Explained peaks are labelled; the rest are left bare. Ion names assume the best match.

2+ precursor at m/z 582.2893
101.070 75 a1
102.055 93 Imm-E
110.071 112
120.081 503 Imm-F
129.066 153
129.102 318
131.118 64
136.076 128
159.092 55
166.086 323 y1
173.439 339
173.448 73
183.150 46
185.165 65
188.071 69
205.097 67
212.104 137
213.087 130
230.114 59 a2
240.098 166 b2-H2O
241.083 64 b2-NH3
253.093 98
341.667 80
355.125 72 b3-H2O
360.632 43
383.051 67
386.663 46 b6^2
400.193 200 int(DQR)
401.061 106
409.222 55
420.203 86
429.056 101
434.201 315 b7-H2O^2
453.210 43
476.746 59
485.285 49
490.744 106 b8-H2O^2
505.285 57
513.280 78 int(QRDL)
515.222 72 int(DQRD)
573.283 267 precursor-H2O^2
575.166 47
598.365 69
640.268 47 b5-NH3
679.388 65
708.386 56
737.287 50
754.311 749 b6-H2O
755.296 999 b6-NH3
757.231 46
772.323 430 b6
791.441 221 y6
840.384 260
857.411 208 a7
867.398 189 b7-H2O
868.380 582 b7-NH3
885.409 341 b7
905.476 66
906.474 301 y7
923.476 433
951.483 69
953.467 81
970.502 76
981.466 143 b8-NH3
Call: QEDQRDLIF (confidence 99%)
Modified residues: none
Explained intensity: 63%
Cleavages seen: 5 of 8
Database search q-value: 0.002
Neutral mass: 1162.564 Da
Residues whose order the peaks leave open: Q1-E2, Q4-D6

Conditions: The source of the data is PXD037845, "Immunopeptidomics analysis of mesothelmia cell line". Taxonomy: Homo sapiens. A protease was not used on the sample before the peptides were measured. Measured on Orbitrap Fusion.